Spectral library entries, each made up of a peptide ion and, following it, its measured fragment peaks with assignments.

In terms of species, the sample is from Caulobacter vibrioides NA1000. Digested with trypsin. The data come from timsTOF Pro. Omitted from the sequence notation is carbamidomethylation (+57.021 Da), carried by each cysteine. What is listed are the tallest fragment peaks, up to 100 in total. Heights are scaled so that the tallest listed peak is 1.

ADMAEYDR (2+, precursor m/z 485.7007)
'228.136' '0.02'
'229.154' '0.03'
'253.083' '0.03'
'262.148' '0.03'
'270.184' '0.04'
'273.086' '0.02'
'273.118' '0.03' = y2-NH3
'290.145' '0.05' = y2
'293.612' '0.02'
'298.103' '0.03'
'299.063' '0.03'
'299.102' '0.03'
'300.102' '0.04' = b3-H2O
'303.687' '0.04'
'312.116' '0.06'
'314.109' '0.03'
'342.131' '0.03'
'346.108' '0.07'
'352.058' '0.03'
'355.163' '0.03'
'357.248' '0.14'
'358.058' '0.03'
'361.160' '0.02'
'364.127' '0.02'
'373.656' '0.07'
'381.142' '0.04'
'385.209' '0.03'
'388.170' '0.02'
'389.141' '0.03'
'394.154' '0.03'
'395.161' '0.03'
'395.177' '0.03'
'395.227' '0.03'
'413.166' '0.04'
'421.185' '0.05'
'425.734' '0.03'
'427.720' '0.02'
'431.718' '0.03'
'436.161' '0.03'
'436.181' '0.03' = y3-NH3
'438.313' '0.02'
'441.648' '0.03'
'445.155' '0.03'
'450.140' '0.03'
'451.152' '0.03'
'453.208' '0.39' = y3
'458.302' '0.05'
'462.258' '0.03'
'470.643' '0.03'
'481.144' '0.03'
'488.312' '0.03'
'512.273' '0.03'
'524.074' '0.03'
'528.225' '0.02'
'529.336' '0.10'
'547.222' '0.05'
'547.275' '0.03'
'548.279' '0.03'
'565.218' '0.07' = y4-NH3
'565.240' '0.06'
'582.225' '0.03'
'582.249' '0.63' = y4
'592.238' '0.11'
'599.237' '0.07'
'599.305' '0.03'
'602.219' '0.03'
'617.265' '0.03'
'618.315' '0.03'
'620.254' '0.02'
'628.329' '0.03'
'631.839' '0.03'
'633.352' '0.04'
'640.362' '0.05'
'640.834' '0.03'
'648.194' '0.03'
'650.337' '0.02'
'653.264' '0.02'
'653.288' '1.00' = y5
'658.376' '0.18'
'664.274' '0.03'
'673.319' '0.02'
'673.363' '0.04'
'689.314' '0.03'
'728.327' '0.02'
'732.375' '0.02'
'746.313' '0.52'
'751.403' '0.03'
'759.400' '0.06'
'780.425' '0.02'
'784.331' '0.35' = y6
'787.330' '0.05'
'787.414' '0.21'
'845.371' '0.03'
'845.396' '0.05'
'855.421' '0.03'
'856.472' '0.03'
'872.437' '0.03'
'881.336' '0.03' = y7-H2O
'899.324' '0.04'
'899.355' '0.08' = y7
Confidence: very high, 99%

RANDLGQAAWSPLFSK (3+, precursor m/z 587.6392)
'270.180' '0.05'
'280.127' '0.08'
'285.656' '0.06' = b5++
'295.086' '0.08'
'299.177' '0.06'
'314.179' '0.08'
'322.681' '0.10'
'329.161' '0.07' = int AAW
'331.190' '0.07'
'342.182' '0.11' = b3
'350.115' '0.06'
'368.203' '0.07'
'378.696' '0.26'
'381.208' '0.09' = y3
'383.199' '0.07'
'385.229' '0.09'
'388.902' '0.07'
'401.791' '0.05'
'406.101' '0.06'
'408.328' '0.06'
'413.290' '0.06'
'413.710' '0.48' = b8++
'414.343' '0.06'
'415.720' '0.08'
'426.165' '0.05'
'432.738' '0.10' = y7++
'433.397' '0.08'
'435.853' '0.08'
'435.982' '0.07'
'439.228' '0.06'
'440.720' '0.09' = b9-NH3++
'442.870' '0.05'
'444.307' '0.05'
'449.983' '0.06'
'457.211' '0.46' = b4
'457.264' '0.05'
'459.244' '0.11' = y8-H2O++
'469.480' '0.09'
'469.923' '0.05'
'471.311' '0.10'
'477.817' '0.07'
'478.849' '0.06'
'483.831' '0.06'
'484.249' '0.05'
'485.821' '0.05'
'488.933' '0.07'
'490.247' '0.05'
'492.873' '0.07'
'494.871' '0.06'
'495.382' '0.07'
'495.791' '0.06'
'496.772' '0.07'
'498.326' '0.07'
'499.999' '0.06'
'505.392' '0.06'
'507.406' '0.14'
'508.887' '0.07'
'510.854' '0.05'
'511.459' '0.09'
'513.383' '0.06'
'525.883' '0.07'
'530.170' '0.06'
'542.266' '0.08' = b10++
'558.803' '0.10' = y10-H2O++
'570.300' '0.87' = b5
'574.552' '0.08'
'576.782' '0.05' = b11-H2O++
'581.542' '0.06'
'581.633' '0.09' = precursor-H2O+++
'582.604' '0.11'
'582.930' '0.18'
'591.350' '0.46' = y5
'627.328' '0.37' = b6
'629.332' '0.05'
'646.345' '0.12'
'659.335' '0.08'
'667.263' '0.05'
'678.381' '1.00' = y6
'700.358' '0.05'
'703.374' '0.07'
'716.352' '0.07'
'721.595' '0.07'
'727.386' '0.24'
'745.357' '0.05'
'755.416' '0.86'
'789.407' '0.08'
'798.424' '0.05' = a8
'826.416' '0.17' = b8
'826.423' '0.25'
'859.608' '0.05'
'864.466' '0.39' = y7
'869.455' '0.05' = a9
'897.426' '0.06'
'897.454' '0.53' = b9
'906.666' '0.05'
'935.491' '0.48' = y8
'936.479' '0.05'
'1007.547' '0.34'
'1008.568' '0.06'
'1042.481' '0.05'
Confidence: very high, 99%

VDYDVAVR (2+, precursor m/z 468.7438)
'233.088' '0.04'
'251.103' '0.08' = int DY-CO
'257.155' '0.01'
'279.096' '0.06' = int DY
'286.140' '0.02' = int DVA
'328.199' '0.03' = y3-NH3
'332.157' '0.04'
'345.226' '0.14' = y3
'378.157' '0.01'
'380.170' '0.01'
'394.124' '0.05' = int DYD
'400.307' '0.01'
'402.198' '0.02'
'403.196' '0.01'
'404.203' '0.02'
'432.217' '0.02'
'444.293' '0.48' = y4
'446.293' '0.01'
'449.200' '0.02' = int YDVA
'451.240' '0.01'
'454.279' '0.01'
'475.173' '0.02'
'475.181' '0.03' = b4-H2O
'493.187' '0.02' = b4
'506.265' '0.01'
'516.700' '0.01'
'518.228' '0.01'
'542.296' '0.01' = y5-NH3
'546.229' '0.03'
'548.271' '0.03'
'559.288' '0.01'
'559.319' '0.46' = y5
'564.229' '0.03'
'605.353' '0.01'
'662.380' '0.01'
'663.296' '0.03' = b6
'704.366' '0.02' = y6-H2O
'718.421' '0.02'
'722.379' '0.06'
'722.382' '1.00' = y6
'722.402' '0.02'
'724.404' '0.03'
'732.363' '0.01'
'801.386' '0.03'
'819.398' '0.05' = y7-H2O
'820.378' '0.02' = y7-NH3
'837.372' '0.01'
'837.410' '0.80' = y7
Confidence: very high, 99%